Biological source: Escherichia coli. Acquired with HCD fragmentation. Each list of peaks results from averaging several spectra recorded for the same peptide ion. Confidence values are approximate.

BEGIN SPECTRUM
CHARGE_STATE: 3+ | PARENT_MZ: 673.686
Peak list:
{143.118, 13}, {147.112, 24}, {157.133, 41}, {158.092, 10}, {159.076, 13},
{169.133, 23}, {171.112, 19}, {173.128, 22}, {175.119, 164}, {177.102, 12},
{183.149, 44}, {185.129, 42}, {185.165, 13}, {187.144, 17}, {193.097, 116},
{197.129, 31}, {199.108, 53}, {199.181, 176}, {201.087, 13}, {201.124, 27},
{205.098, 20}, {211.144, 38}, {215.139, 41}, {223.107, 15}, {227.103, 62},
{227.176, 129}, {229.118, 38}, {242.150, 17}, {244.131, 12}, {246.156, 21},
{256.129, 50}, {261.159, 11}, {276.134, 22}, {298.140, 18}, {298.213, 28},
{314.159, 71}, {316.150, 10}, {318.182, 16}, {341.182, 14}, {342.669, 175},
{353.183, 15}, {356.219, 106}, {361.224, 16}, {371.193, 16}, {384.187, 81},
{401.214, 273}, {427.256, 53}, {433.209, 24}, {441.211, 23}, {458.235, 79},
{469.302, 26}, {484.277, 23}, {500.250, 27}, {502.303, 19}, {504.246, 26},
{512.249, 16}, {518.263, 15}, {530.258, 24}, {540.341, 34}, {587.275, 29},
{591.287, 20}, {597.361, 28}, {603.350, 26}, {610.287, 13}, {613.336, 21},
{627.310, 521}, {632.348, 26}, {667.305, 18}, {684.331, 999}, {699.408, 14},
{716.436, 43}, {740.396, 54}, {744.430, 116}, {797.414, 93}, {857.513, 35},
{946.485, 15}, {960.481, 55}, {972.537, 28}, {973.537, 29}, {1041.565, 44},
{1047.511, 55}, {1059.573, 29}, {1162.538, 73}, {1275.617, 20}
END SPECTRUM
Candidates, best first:
#1 ILELAGFLDSYIPE(+57.02)PER 0.75
#2 ILELAGFLDSYIPEPE(+57.02)R 0.25
Assigned peaks (first sequence): {"internal-LA-CO": 157.133, "y1-NH3": 158.092, "y1": 175.119, "internal-GF-CO": 177.102, "internal-IP-CO": 183.149, "internal-LA": 185.129, "internal-PE-CO": 199.108, "a2": 199.181, "internal-LD-CO": 201.124, "internal-GF": 205.098, "internal-IP": 211.144, "internal-PE": 227.103, "b2": 227.176, "internal-LD": 229.118, "internal-LAG": 242.150, "internal-FL": 261.159, "internal-AGF": 276.134, "internal-LDS-H2O": 298.140, "internal-LDS": 316.150, "internal-GFL": 318.182, "y5^2": 342.669, "b3": 356.219, "internal-ELAG": 371.193, "y3-NH3": 384.187, "y3": 401.214, "internal-LELA": 427.256, "internal-GFLD": 433.209, "b4": 469.302, "b5": 540.341, "y4": 587.275, "b6": 597.361, "y5-NH3": 667.305, "y5": 684.331, "a7": 716.436, "b7": 744.430, "y6": 797.414, "b8": 857.513, "y7": 960.481, "b9": 972.537, "b9 13C": 973.537, "b10-H2O": 1041.565, "y8": 1047.511, "b10": 1059.573, "y9": 1162.538, "y10": 1275.617}